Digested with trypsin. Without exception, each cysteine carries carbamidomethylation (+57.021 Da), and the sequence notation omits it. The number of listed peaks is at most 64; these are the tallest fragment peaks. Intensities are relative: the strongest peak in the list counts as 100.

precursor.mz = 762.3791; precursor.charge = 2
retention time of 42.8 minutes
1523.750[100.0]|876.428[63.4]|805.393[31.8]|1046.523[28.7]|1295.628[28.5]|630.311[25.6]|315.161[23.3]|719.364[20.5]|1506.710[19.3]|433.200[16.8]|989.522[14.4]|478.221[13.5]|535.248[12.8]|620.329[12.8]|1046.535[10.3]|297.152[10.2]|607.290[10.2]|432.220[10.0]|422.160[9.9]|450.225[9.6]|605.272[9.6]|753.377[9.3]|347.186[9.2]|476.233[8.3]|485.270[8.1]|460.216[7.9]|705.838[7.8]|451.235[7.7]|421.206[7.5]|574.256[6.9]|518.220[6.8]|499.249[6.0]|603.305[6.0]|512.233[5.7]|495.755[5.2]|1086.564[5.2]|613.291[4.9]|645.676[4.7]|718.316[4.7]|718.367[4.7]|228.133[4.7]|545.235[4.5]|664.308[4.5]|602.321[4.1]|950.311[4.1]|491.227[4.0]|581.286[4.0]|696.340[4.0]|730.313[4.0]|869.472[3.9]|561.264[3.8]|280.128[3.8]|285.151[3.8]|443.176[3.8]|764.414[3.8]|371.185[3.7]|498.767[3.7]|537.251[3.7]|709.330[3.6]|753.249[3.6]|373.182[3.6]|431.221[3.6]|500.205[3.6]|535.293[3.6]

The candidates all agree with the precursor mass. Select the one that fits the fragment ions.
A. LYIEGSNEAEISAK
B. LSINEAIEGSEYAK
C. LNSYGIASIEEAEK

(C)

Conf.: secure, 99%
Matched peaks: p = 1523.750, y8 = 876.428, y7 = 805.393, b3 = 315.161, b7 = 719.364, y9 = 989.522, b4 = 478.221, b5 = 535.248, y10 = 1046.535, b3-H2O = 297.152, y5 = 605.272, p-H2O^2+ = 753.377, y3 = 347.186, y4 = 476.233, b4-H2O = 460.216, y13^2+ = 705.838, int(SYGI) = 421.206, b5-NH3 = 518.220, y6 = 718.367, b2 = 228.133